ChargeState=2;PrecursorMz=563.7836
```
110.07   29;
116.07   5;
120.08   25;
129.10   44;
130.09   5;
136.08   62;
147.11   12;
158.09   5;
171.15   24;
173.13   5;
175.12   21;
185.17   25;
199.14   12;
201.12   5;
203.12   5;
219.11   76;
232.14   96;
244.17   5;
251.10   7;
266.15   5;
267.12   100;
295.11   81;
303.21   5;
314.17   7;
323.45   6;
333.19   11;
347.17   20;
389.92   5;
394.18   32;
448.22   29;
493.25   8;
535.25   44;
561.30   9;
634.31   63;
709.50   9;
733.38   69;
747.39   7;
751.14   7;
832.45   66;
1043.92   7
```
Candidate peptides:
- YMVVVSTN(deam)GR (0.99)
Backbone bonds with an ion: 8 of 9
Protein match: Protein phosphatase Slingshot homolog 2 (SSH2, Q76I76)
Order not fixed by the main ion series: Y1-M2
Fragment annotation: immonium Y 136.08, y1-NH3 158.09, VV-CO internal 171.15, y1 175.12, VV internal 199.14, y2 232.14, a2 267.12, b2 295.11, y3 347.17, b3 394.18, y4 448.22, b4 493.25, y5 535.25, y6 634.31, y7 733.38, y8 832.45

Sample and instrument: Biological source: Homo sapiens. enzyme=trypsin. Tandem mass spectra were obtained by HCD.